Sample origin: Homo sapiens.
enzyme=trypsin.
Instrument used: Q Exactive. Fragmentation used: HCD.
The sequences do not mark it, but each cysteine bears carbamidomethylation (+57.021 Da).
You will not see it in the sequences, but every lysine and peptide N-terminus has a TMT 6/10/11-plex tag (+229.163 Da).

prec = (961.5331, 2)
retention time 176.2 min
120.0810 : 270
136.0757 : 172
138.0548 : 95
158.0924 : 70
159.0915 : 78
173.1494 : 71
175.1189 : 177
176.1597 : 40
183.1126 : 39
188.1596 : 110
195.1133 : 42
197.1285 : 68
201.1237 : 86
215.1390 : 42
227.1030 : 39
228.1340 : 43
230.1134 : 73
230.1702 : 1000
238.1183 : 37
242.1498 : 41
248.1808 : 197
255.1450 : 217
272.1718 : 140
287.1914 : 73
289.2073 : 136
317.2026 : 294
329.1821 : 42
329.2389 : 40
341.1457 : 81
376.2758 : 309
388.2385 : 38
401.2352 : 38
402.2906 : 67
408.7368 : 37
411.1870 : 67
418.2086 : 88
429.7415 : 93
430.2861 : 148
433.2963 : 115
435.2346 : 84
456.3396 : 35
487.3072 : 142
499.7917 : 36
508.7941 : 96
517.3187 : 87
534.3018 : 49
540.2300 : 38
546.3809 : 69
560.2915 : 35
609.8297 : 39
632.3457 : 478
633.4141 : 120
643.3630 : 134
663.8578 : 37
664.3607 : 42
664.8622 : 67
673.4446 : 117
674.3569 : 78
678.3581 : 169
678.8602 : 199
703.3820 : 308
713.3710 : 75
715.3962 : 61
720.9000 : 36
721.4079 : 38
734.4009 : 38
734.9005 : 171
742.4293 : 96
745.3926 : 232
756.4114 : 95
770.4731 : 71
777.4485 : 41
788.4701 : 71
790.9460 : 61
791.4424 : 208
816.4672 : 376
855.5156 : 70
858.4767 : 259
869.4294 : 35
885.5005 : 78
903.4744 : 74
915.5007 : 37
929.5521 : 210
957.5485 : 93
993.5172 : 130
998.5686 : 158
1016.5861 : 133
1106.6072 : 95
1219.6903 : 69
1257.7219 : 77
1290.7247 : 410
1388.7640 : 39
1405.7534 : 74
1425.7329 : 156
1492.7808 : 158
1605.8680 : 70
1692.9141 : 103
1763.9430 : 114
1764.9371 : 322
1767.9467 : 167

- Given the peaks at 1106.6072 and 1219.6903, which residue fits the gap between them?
  With a residue mass of 113.0841, leucine or isoleucine (L/I) matches the gap of 113.0831.

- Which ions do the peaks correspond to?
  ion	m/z
y1 +R	175.1189
y2 +P	272.1718
y3 +Y	435.2346
y4 +V	534.3018
y8	993.5172
y9 +I	1106.6072
y10 +L	1219.6903
y11 +A	1290.7247
y12 +D	1405.7534
y13 +S	1492.7808
y14 +L	1605.8680
b1 +S	317.2026
b2 +L	430.2861
b3 +S	517.3187
b4 +D	632.3457
b5 +A	703.3820
b6 +L	816.4672
b7 +I	929.5521
b8 +S	1016.5861
b10 +LQ	1257.7219
b11 +M	1388.7640
y1-NH3	158.0924
y2-NH3	255.1450
y3-NH3	418.2086
b8-H2O	998.5686
a1	289.2073
a2	402.2906
a6	788.4701
internal-SLQ	329.1821
imm Y	136.0757
cleaved tag	230.1702

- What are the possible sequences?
  SLSDALISLQMVYPR (99%)

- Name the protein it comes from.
  Nck-associated protein 1 (NCKAP1, Q9Y2A7), residues 202 to 216.

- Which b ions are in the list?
  b1, b2, b3, b4, b5, b6, b7, b8, b10 and b11.

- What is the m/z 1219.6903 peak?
  What appears at m/z 1219.6903 is y10, namely the last 10 residues (LISLQMVYPR), charge 1+.

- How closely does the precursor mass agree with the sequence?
  By calculation the m/z is 961.5346, which means an error of -1.5 ppm.